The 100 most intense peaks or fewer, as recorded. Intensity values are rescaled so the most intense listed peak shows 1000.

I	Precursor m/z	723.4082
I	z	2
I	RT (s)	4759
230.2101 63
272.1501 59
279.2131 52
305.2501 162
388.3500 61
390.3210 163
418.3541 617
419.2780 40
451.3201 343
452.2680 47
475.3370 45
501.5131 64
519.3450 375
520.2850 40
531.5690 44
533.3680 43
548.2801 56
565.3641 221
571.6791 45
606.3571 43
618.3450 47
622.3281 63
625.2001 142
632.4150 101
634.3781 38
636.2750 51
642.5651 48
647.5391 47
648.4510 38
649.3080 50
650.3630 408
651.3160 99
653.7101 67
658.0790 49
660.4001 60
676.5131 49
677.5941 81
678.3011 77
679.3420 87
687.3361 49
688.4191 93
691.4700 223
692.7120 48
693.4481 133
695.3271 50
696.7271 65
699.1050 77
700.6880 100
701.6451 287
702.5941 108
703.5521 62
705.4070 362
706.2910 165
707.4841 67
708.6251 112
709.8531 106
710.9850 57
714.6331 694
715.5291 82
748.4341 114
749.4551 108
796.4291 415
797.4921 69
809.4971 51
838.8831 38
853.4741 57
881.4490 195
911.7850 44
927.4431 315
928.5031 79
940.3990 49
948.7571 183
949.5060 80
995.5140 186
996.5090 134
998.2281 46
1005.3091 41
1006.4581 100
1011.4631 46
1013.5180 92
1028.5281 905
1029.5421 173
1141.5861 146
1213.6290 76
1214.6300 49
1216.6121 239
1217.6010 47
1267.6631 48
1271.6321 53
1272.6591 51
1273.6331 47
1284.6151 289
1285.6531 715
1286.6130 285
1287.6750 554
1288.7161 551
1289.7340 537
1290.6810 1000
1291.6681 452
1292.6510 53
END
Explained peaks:
ion	m/z
y1	451.3201
b2	519.3450
y2	565.3641
y4	796.4291
b5	881.4490
b6	995.5140
b6 iso1	996.5090
y6	1028.5281
y6 iso1	1029.5421
Top hit: [TMTpro]-LTMAC[Carbamidomethyl]NK[TMTpro]
Certainty: confident, 99%
Mods: a TMTpro tag on the N-terminus, carbamidomethylation on C5 and a TMTpro tag on K7
Formula: C49[13C]14H110N12[15N]4O17S2
Precursor mass error: -0.6 ppm
Share of listed intensity explained: 19%
Backbone bonds with an ion: 5 of 6
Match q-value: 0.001
Protein match: Filaggrin-2 (FLG2, Q5D862)
Organism: Homo sapiens
Order taken from the database: A4-C5

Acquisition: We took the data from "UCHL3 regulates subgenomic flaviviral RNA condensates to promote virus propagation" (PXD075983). The sample under study is from Homo sapiens. Sample details: strain: HEK293; material: streptavidin pulldown of cell lysate; extract: biotinylated proteins (BASU proximity labelling, streptavidin enrichment); mixed conditions: ZIKV sfRNA-BoxB or control RNA motif, Zika virus or mock infection. Peptides were generated by digestion with trypsin. Note that the data were acquired on Q Exactive HF with CID fragmentation.